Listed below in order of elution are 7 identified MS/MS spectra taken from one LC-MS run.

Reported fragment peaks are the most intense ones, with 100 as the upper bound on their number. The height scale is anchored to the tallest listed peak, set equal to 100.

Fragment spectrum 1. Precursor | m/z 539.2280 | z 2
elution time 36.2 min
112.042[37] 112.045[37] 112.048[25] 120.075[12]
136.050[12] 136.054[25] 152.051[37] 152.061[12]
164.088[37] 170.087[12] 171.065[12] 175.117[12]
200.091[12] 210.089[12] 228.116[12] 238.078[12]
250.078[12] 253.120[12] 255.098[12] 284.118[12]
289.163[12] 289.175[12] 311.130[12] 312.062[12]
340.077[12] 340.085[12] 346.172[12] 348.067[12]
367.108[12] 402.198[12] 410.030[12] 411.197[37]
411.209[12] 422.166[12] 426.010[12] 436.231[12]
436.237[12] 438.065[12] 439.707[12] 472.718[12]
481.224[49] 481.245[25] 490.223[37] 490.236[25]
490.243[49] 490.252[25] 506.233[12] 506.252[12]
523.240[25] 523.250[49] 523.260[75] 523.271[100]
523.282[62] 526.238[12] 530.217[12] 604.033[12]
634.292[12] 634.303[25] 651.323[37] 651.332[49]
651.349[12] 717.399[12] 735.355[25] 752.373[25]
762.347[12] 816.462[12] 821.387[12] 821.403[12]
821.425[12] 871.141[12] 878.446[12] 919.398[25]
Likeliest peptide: TGS[Phospho]TQSFNR
Certainty: fairly high
Close rivals: T[Phospho]GSTQSFNR - very low
These differ only in where the modification sits.
Mass error: +11.7 ppm | Measured neutral mass: 1076.441 Da
Labelled peaks under the best match: 175.117 (y1+), 289.163 (y2+), 436.231 (y3+), 523.260 (y4+), 651.323 (y5+), 752.373 (y6+), 506.233 (y4-NH3+), 634.292 (y5-NH3+), 735.355 (y6-NH3+), 821.387 (y7-H3PO4+), 411.197 (y7-H3PO4++), 439.707 (y8-H3PO4++), 490.236 (parent-H3PO4++), 530.217 (parent-H2O++)

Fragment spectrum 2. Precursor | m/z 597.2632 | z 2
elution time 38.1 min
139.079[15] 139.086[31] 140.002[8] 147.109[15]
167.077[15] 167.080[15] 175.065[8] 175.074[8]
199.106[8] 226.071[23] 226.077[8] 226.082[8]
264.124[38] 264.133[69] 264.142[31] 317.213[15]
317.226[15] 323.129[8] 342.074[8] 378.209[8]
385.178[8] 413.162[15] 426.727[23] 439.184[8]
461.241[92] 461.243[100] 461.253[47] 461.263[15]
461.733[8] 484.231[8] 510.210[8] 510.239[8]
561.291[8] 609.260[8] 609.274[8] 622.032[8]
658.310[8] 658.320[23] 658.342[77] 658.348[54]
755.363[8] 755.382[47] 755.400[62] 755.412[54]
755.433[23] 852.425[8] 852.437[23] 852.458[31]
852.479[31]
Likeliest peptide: SSS[Phospho]PPPEDAVK
Certainty: fairly high
Mass error: +8.8 ppm | Measured neutral mass: 1192.512 Da
Labelled peaks: 317.213 (y3+), 561.291 (y5+), 658.342 (y6+), 755.400 (y7+), 852.437 (y8+), 426.727 (y8++), 175.074 (b2+), 342.074 (b3+), 461.241 (y9-H3PO4++), 439.184 (PPED internal)

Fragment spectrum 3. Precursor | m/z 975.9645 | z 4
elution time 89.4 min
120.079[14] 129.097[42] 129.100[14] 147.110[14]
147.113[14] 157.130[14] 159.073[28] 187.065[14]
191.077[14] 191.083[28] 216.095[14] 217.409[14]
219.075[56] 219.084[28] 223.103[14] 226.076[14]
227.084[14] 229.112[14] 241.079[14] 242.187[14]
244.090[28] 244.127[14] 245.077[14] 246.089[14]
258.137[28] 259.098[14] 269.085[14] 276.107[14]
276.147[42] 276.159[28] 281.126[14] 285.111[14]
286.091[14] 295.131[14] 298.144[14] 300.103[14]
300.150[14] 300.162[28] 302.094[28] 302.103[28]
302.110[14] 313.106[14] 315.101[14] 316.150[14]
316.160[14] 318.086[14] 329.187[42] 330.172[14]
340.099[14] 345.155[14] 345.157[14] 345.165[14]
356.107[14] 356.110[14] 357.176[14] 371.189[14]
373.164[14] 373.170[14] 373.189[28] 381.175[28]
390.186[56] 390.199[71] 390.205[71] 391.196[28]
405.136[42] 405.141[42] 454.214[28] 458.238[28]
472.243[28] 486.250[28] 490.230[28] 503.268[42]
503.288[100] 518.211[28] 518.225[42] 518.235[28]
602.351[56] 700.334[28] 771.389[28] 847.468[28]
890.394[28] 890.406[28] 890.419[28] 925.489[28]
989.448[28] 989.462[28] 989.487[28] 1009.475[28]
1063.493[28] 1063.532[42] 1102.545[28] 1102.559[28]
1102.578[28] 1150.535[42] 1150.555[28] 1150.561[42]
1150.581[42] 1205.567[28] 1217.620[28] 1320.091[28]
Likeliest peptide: M[Oxidation]AGEIKDEVIDADDSLEEDFKAEAISSENMVLNEK
Certainty: fairly high
Mass error: +12.1 ppm | Measured neutral mass: 3899.829 Da
Labelled peaks: 147.113 (y1+), 276.159 (y2+), 390.199 (y3+), 503.288 (y4+), 602.351 (y5+), 1063.493 (y9+), 1150.535 (y10+), 219.084 (b2+), 405.141 (b4+), 518.225 (b5+), 381.175 (b7++), 890.394 (b8+), 989.462 (b9+), 1102.545 (b10+), 373.170 (y3-NH3+), 486.250 (y4-NH3+), 191.083 (a2+), 490.230 (a5+), 316.150 (DSL internal), 345.157 (NMV internal), 357.176 (LNE internal), 391.196 (DFK internal), 472.243 (KDEV internal), 120.079 (immonium F)

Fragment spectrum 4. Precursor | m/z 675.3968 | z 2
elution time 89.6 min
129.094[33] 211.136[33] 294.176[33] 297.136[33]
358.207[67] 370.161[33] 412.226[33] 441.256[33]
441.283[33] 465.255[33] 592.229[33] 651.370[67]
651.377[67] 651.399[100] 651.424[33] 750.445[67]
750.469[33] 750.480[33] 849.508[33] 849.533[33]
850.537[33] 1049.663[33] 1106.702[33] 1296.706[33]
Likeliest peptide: ATAGSLVVPIFFK
Certainty: fairly high
Mass error: +2.6 ppm | Measured neutral mass: 1348.779 Da
Labelled peaks: 294.176 (y2+), 441.256 (y3+), 651.377 (y5+), 750.445 (y6+), 849.533 (y7+), 370.161 (b5-H2O+), 358.207 (PIF internal), 850.537 (y7+ iso1)

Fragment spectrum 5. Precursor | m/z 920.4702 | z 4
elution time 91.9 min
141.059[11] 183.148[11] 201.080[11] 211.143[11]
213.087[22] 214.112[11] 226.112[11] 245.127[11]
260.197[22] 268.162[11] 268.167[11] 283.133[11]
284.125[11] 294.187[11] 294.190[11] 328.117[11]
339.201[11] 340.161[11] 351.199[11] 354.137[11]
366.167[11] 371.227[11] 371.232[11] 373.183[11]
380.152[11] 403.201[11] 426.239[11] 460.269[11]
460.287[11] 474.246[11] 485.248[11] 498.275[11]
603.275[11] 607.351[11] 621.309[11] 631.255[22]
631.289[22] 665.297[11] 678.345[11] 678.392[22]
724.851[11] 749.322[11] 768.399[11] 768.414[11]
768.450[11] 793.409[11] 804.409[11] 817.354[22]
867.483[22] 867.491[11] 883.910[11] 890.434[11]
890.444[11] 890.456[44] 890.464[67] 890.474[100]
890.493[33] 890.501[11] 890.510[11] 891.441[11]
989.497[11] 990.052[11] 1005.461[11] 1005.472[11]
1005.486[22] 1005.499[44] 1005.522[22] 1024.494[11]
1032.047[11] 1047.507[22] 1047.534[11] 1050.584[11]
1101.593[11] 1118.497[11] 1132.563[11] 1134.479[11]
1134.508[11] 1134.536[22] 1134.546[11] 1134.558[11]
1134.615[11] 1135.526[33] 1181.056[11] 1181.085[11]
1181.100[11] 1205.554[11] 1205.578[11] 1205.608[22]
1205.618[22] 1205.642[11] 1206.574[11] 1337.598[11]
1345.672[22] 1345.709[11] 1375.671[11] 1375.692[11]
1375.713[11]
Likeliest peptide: VNGGPAGEGLDKLHPGGQFFDPLGLAEDPDAFAELK
Certainty: fairly high
Mass error: +14.0 ppm | Measured neutral mass: 3677.852 Da
Labelled peaks: 260.197 (y2+), 460.269 (y4+), 607.351 (y5+), 678.392 (y6+), 793.409 (y7+), 890.464 (y8+), 1005.486 (y9+), 1134.536 (y10+), 1205.578 (y11+), 1375.671 (y13+), 1345.672 (b14+), 1047.507 (b21++), 1181.085 (b24++), 371.227 (y3-H2O+), 989.497 (y18-NH3++), 665.297 (b8-NH3+), 268.167 (PLG internal), 284.125 (PDA internal), 340.161 (PGGQ internal)

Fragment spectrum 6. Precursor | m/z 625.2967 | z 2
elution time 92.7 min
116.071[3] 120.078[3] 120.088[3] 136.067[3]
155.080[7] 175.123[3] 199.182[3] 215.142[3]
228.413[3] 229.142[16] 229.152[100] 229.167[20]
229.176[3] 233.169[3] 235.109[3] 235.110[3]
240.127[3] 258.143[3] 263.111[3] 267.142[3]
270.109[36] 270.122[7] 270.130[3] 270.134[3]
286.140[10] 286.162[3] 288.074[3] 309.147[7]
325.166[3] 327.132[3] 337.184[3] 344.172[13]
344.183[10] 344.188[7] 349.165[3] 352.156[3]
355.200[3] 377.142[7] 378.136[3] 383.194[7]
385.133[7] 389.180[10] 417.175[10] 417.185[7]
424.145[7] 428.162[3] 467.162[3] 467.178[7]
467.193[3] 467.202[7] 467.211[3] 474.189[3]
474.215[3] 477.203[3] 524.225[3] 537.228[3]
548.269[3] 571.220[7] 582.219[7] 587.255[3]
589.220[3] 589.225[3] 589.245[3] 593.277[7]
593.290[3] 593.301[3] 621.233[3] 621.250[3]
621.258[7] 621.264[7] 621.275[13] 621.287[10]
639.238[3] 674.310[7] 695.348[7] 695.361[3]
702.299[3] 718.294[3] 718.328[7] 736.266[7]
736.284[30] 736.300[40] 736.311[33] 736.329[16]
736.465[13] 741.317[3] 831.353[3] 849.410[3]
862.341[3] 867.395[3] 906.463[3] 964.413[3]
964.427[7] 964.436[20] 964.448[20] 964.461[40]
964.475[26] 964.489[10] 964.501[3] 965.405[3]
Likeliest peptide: GDLPGDFGFDPL
Certainty: high
Mass error: +10.1 ppm | Measured neutral mass: 1248.579 Da
Labelled peaks: 229.152 (y2+), 344.183 (y3+), 548.269 (y5+), 695.348 (y6+), 867.395 (y8+), 964.436 (y9+), 286.140 (b3+), 383.194 (b4+), 702.299 (b7+), 537.228 (b6-H2O+), 741.317 (b8-H2O+), 258.143 (a3+), 355.200 (a4+), 270.109 (PGD internal), 417.175 (PGDF internal), 467.193 (DFGF internal), 621.264 (PGDFGF internal)

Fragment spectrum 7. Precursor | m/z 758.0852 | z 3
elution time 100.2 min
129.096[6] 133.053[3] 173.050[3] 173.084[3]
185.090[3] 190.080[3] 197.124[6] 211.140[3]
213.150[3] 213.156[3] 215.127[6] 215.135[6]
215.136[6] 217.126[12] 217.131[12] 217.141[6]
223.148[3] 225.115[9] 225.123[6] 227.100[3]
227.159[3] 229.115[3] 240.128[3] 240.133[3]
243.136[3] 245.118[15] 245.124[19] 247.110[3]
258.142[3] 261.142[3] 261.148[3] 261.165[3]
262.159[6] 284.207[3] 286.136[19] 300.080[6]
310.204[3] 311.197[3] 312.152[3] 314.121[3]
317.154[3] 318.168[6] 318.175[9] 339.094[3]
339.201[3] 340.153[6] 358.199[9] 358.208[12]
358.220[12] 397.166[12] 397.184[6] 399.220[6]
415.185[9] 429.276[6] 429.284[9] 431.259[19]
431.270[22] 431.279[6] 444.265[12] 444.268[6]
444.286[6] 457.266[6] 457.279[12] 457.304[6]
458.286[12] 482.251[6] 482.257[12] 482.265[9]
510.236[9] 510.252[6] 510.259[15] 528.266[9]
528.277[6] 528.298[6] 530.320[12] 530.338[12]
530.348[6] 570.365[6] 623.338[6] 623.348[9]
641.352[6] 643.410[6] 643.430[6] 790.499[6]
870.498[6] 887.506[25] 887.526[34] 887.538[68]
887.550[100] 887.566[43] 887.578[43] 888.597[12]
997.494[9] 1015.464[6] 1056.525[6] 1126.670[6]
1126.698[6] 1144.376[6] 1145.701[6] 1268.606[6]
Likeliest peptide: ELDGLLGDDSLGTVPFLVLGNK
Certainty: fairly high
Mass error: +14.9 ppm | Measured neutral mass: 2271.234 Da
Labelled peaks: 318.175 (y3+), 431.259 (y4+), 530.338 (y5+), 643.410 (y6+), 887.538 (y8+), 444.268 (y8++), 243.136 (b2+), 415.185 (b4+), 528.266 (b5+), 641.352 (b6+), 1015.464 (b10+), 870.498 (y8-NH3+), 1126.670 (y11-H2O+), 225.123 (b2-H2O+), 340.153 (b3-H2O+), 397.166 (b4-H2O+), 510.259 (b5-H2O+), 623.338 (b6-H2O+), 1268.606 (b13-H2O+), 215.136 (a2+), 457.279 (VPFL internal), 570.365 (PFLVL internal)

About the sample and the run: The sample was obtained from Chlamydomonas reinhardtii. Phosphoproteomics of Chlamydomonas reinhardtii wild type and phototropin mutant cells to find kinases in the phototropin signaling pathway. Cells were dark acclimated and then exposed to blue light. Cleavage enzyme: trypsin. Run on TripleTOF 5600.